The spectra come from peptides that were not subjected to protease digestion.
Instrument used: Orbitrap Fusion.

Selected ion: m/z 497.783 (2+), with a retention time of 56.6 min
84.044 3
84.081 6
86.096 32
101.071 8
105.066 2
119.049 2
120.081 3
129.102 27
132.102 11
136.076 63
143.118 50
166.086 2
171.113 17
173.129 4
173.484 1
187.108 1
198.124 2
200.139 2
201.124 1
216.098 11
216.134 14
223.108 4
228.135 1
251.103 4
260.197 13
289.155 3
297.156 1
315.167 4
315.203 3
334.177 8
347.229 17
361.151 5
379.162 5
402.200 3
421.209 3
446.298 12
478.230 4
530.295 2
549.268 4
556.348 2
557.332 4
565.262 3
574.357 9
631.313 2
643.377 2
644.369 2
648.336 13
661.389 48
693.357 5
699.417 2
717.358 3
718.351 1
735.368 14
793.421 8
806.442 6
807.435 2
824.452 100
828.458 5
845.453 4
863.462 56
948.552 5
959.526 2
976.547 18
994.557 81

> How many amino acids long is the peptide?
9 residues in total.

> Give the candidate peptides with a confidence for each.
GLYSQVSKL, almost certain, 99%

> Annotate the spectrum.
y7 = 824.452, prec = 994.557, Y immonium = 136.076, b8 = 863.462, a2 = 143.118, y6 = 661.389, L/I immonium = 86.096, y3 = 347.229, b2 = 171.113, int. SK = 216.134, b7 = 735.368, y2 = 260.197, b6 = 648.336, y4 = 446.298, y1 = 132.102, int. SQ = 216.098, y5 = 574.357, Q immonium = 101.071, b3 = 334.177, y7-H2O = 806.442, K-NH3 immonium = 84.081, int. YSQ = 379.162, int. YSQ-H2O = 361.151, int. SQV = 315.167, b5 = 549.268, y5-NH3 = 557.332, int. YSQV = 478.230, int. YS-CO = 223.108, int. YS = 251.103, b8-H2O = 845.453, int. VSK = 315.203, b4 = 421.209, b7-H2O = 717.358, Q-NH3 immonium = 84.044, int. SQVS = 402.200, y5-H2O = 556.348, int. SK-H2O = 198.124, b6-NH3 = 631.313, y6-H2O = 643.377, y6-NH3 = 644.369, int. QV-CO = 200.139, int. VS = 187.108, int. QV = 228.135, int. SQV-H2O = 297.156

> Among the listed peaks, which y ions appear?
y1, y2, y3, y4, y5, y6 and y7.